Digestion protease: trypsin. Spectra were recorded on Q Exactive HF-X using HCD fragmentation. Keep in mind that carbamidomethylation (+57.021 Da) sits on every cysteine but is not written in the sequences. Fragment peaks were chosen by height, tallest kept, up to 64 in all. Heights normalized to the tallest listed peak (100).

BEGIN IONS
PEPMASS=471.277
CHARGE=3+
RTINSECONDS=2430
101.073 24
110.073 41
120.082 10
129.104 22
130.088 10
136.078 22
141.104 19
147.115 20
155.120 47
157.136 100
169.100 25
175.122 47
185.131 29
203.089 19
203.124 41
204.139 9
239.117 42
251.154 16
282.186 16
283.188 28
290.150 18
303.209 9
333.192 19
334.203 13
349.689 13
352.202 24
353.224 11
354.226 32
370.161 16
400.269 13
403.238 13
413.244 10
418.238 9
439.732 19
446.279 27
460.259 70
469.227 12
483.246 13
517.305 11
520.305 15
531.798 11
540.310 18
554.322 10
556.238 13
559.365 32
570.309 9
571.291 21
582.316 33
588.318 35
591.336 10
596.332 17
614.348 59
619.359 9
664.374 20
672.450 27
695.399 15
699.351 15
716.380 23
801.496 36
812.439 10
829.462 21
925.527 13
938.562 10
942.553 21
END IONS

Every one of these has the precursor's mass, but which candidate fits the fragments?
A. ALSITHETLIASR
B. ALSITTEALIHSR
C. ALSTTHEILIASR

Result: C, ALSTTHEILIASR. The counts of b and y ions that match are 7 for A, 4 for B and 9 for C.

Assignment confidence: 99%
Fragment annotation:
imm. H 110.07
a2 157.14
y1 175.12
b2 185.13
y3 333.19
y4 446.28
y9++ 520.31
y5 559.37
y11++ 614.35
b12++ 619.36
y6 672.45
y7 801.50
y8 938.56
Likely co-fragmented peptide: M[+15.9949]MFVDGVK, 2+, precursor 471.73. Ions: y1 147.12, y3 303.21, y4 418.24, y5 517.31, y6 664.37